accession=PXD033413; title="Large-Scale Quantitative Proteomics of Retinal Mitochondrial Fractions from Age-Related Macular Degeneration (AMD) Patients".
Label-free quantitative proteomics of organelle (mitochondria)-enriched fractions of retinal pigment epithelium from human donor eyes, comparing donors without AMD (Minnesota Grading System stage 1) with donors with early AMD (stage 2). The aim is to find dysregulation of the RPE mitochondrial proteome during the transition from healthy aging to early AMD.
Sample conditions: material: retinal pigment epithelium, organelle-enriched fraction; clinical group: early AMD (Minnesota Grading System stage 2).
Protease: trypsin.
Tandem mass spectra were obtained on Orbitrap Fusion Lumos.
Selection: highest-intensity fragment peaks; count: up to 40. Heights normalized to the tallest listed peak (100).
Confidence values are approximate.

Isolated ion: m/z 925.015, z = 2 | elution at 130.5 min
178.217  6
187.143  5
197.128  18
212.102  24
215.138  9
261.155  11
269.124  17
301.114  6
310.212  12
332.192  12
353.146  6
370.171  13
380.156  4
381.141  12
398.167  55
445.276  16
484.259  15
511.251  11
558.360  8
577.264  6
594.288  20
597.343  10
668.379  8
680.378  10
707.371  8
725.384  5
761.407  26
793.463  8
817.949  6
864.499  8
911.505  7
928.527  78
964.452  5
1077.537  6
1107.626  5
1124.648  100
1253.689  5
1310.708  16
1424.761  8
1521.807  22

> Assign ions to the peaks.
261.155 [y2 +NK]; 332.192 [y3 +A]; 445.276 [y4 +L]; 558.360 [y5 +L]; 928.527 [y8 +PC[Carbamidomethyl]L]; 1124.648 [y10 +PV]; 1253.689 [y11 +E]; 1310.708 [y12 +G]; 1424.761 [y13 +N]; 1521.807 [y14 +P]; 761.407 [y14^2]; 817.949 [y15^2 +L]; 215.138 [b2 +LT]; 725.384 [b7]; 911.505 [y8-NH3]; 1107.626 [y10-NH3]; 197.128 [b2-H2O]; 310.212 [b3-H2O]; 707.371 [b7-H2O]; 187.143 [a2]; 212.102 [int PN]; 269.124 [int PNG]; 301.114 [int NGE]; 398.167 [int PNGE]; 484.259 [int PC[Carbamidomethyl]LL]; 594.288 [int PNGEPV]; 597.343 [int PC[Carbamidomethyl]LLL]; 668.379 [int PC[Carbamidomethyl]LLLA]; 680.378 [int PVPC[Carbamidomethyl]LL]

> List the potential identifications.
LTLPNGEPVPC[Carbamidomethyl]LLLANK
Match probability: 0.99
Competing matches: none close

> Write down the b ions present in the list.
b2 and b7.

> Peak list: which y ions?
y2, y3, y4, y5, y8, y10, y11, y12, y13, y14 and y15.

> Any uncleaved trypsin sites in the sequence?
There are none.

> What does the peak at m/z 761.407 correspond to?
The m/z 761.407 peak is y14^2, meaning the last 14 residues (PNGEPVPCLLLANK), charge 2+.